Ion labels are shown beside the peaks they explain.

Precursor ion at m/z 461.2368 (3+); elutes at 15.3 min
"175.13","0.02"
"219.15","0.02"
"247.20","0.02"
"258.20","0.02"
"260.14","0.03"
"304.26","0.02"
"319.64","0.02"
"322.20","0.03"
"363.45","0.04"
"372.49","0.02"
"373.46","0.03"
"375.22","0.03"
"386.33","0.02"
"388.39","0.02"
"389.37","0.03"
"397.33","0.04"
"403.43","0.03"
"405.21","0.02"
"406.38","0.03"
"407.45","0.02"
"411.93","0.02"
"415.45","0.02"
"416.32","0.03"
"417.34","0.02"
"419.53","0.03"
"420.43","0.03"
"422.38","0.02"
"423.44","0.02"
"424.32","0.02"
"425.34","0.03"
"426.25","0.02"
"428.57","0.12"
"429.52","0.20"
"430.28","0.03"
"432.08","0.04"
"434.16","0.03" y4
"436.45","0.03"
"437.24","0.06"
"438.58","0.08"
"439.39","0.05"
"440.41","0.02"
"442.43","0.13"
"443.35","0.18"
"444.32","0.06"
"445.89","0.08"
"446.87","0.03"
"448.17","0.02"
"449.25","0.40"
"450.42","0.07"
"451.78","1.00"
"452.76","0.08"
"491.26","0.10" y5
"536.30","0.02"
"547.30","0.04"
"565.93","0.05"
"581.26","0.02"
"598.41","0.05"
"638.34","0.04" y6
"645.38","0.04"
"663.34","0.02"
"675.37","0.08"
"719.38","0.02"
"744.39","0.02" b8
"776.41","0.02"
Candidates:
1) SVKPASSSFGSEAK - very likely, 85%
2) something else - long shot, 15%
Modified residues: none
Chemical formula: C59H96N16O22
Bonds covered: 3 of 13
From protein: Ribosomal biogenesis protein LAS1L (LAS1L, Q9Y4W2)
Taxon: Homo sapiens
Order taken from the database: S1-S8, S11-K14

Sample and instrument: The sample was taken from Homo sapiens. The sample: strain: HEK293T; material: cells; treatment: bait: MALAT1-targeting guide RNA; method: CARPID proximity labelling, LC-MS/MS. The digesting enzyme was trypsin. MS2 resolution: low (0.5 m/z tolerance).